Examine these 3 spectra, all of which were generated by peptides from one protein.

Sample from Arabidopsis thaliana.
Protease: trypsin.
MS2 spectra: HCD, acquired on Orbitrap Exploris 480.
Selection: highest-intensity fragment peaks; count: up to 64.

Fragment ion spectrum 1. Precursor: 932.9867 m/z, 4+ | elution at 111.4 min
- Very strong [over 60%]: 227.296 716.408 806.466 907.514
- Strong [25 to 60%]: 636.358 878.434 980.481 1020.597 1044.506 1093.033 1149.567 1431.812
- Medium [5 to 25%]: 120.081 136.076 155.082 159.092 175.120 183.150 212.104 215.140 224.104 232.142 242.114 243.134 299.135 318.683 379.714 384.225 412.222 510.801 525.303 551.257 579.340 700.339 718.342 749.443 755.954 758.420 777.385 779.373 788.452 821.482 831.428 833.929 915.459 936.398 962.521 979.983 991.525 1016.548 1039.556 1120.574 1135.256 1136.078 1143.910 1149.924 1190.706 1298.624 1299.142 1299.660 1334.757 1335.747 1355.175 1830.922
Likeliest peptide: PGSSFLELSQLAGHELYEEPLPSGGIITGIGPIHGR (confidence 0.99)
Interpreted peaks:
| m/z | ion |
|---|---|
| 120.081 | imm(F) |
| 136.076 | imm(Y) |
| 155.082 | b2 |
| 175.120 | y1 |
| 215.140 | internal IT |
| 224.104 | b3-H2O |
| 232.142 | y2 |
| 242.114 | b3 |
| 243.134 | internal LE |
| 299.135 | internal PSGG |
| 318.683 | y6^2 |
| 412.222 | internal PSGGI |
| 510.801 | y10^2 |
| 525.303 | internal PSGGII |
| 579.340 | y5 |
| 636.358 | y6 |
| 700.339 | b7-H2O |
| 716.408 | y15^2 |
| 718.342 | b7 |
| 749.443 | y7 |
| 777.385 | b15^2 |
| 806.466 | y8 |
| 821.482 | y17^2 |
| 831.428 | b8 |
| 833.929 | b16^2 |
| 907.514 | y9 |
| 915.459 | b17^2 |
| 979.983 | b18^2 |
| 980.481 | b18^2 13C |
| 1020.597 | y10 |
| 1044.506 | b19^2 |
| 1093.033 | b20^2 |
| 1149.567 | b21^2 |
| 1190.706 | y12 |
| 1298.624 | b25^2 |
| 1334.757 | y14 |
| 1355.175 | b26^2 |
| 1431.812 | y15 |

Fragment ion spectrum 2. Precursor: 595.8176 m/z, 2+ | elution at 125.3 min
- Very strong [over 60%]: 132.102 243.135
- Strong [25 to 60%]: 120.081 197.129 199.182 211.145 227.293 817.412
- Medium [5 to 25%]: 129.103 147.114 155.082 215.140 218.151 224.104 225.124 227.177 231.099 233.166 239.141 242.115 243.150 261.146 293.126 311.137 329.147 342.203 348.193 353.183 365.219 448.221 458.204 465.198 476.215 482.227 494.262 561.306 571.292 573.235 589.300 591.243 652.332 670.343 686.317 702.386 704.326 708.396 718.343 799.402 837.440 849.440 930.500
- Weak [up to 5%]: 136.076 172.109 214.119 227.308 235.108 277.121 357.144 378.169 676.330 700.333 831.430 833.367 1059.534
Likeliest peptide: LLDPGSSFLEL (confidence 0.99)
Interpreted peaks:
| m/z | ion |
|---|---|
| 120.081 | imm(F) |
| 132.102 | y1 |
| 155.082 | internal PG |
| 199.182 | a2 |
| 224.104 | internal PGS-H2O |
| 227.177 | b2 |
| 235.108 | internal SF |
| 242.115 | internal PGS |
| 243.135 | y2-H2O |
| 261.146 | y2 |
| 329.147 | internal PGSS |
| 342.203 | b3 |
| 348.193 | internal SFL |
| 357.144 | internal DPGS |
| 476.215 | internal PGSSF |
| 589.300 | internal PGSSFL |
| 652.332 | b7-H2O |
| 670.343 | b7 |
| 799.402 | b8-H2O |
| 817.412 | b8 |
| 831.430 | y8-H2O |
| 849.440 | y8 |
| 930.500 | b9 |
| 1059.534 | b10 |

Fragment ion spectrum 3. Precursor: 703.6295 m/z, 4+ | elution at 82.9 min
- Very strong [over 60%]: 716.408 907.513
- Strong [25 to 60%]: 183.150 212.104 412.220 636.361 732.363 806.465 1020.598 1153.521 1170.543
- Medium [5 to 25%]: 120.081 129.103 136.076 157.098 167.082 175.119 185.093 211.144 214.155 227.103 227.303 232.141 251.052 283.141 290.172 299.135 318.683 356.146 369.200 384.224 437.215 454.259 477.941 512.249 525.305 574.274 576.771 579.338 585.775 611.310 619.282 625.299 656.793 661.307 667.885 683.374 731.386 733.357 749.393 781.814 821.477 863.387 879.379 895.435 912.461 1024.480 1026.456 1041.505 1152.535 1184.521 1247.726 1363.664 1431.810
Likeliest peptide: QLAGHELYEEPLPSGGIITGIGPIHGR (confidence 0.90)
Interpreted peaks:
| m/z | ion |
|---|---|
| 136.076 | imm(Y) |
| 157.098 | internal PS-CO |
| 167.082 | internal PS-H2O |
| 175.119 | y1 |
| 183.150 | internal PL-CO |
| 185.093 | internal PS |
| 211.144 | internal PL |
| 214.155 | a2 |
| 227.103 | internal EP |
| 232.141 | y2 |
| 290.172 | y5^2 |
| 299.135 | internal PSGG |
| 318.683 | y6^2 |
| 356.146 | internal EEP |
| 369.200 | y3 |
| 412.220 | internal PSGGI |
| 437.215 | internal GHEL |
| 454.259 | y9^2 |
| 477.941 | y15^3 |
| 512.249 | b9-H2O^2 |
| 525.305 | internal PSGGII |
| 576.771 | b10-H2O^2 |
| 579.338 | y5 |
| 585.775 | b10^2 |
| 619.282 | b6-NH3 |
| 625.299 | b11-H2O^2 |
| 636.361 | y6 |
| 667.885 | y14^2 |
| 716.408 | y15^2 |
| 731.386 | b7-H2O |
| 732.363 | b7-NH3 |
| 749.393 | b7 |
| 806.465 | y8 |
| 821.477 | y17^2 |
| 895.435 | b8-NH3 |
| 907.513 | y9 |
| 912.461 | b8 |
| 1020.598 | y10 |
| 1024.480 | b9-NH3 |
| 1041.505 | b9 |
| 1152.535 | b10-H2O |
| 1153.521 | b10-NH3 |
| 1170.543 | b10 |
| 1247.726 | y13 |
| 1363.664 | b12-NH3 |
| 1431.810 | y15 |

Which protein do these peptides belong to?
Methylcrotonoyl-CoA carboxylase beta chain, mitochondrial (MCCB, Q9LDD8).

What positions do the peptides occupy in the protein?
LLDPGSSFLEL (109-119), PGSSFLELSQLAGHELYEEPLPSGGIITGIGPIHGR (112-147), QLAGHELYEEPLPSGGIITGIGPIHGR (121-147).

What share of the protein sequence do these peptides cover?
A total of 39 of 587 residues (7%).